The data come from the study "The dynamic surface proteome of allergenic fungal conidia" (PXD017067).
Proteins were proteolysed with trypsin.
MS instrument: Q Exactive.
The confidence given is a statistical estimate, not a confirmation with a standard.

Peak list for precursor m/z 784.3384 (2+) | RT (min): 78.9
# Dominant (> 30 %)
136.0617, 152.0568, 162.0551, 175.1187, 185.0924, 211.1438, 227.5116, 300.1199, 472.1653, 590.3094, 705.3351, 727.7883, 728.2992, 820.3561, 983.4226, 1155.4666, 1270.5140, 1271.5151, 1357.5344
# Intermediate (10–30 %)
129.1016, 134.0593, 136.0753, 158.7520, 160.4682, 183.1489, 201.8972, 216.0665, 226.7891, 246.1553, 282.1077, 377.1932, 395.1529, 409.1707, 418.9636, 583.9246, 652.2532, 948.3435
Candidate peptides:
1. LPSDGDYDDNVMAR, probability 0.99
Mods: none | Share of listed intensity explained: 63% | Bond coverage: 11 of 13 | Protein match: FAD-linked oxidoreductase fmqD (fmqD, Q4WLW6) | Order not fixed by the main ion series: G5-D6, N10-V11
Ion assignments: 136.08 = Imm-Y | 175.12 = y1 | 183.15 = a2 | 185.09 = internal PS | 211.14 = b2 | 246.16 = y2 | 282.11 = internal PSD-H2O | 300.12 = internal PSD | 377.19 = y3 | 472.17 = internal PSDGD | 590.31 = y5 | 705.34 = y6 | 727.79 = y13^2+ | 820.36 = y7 | 983.42 = y8 | 1155.47 = y10 | 1270.51 = y11 | 1271.52 = y11 isotope | 1357.53 = y12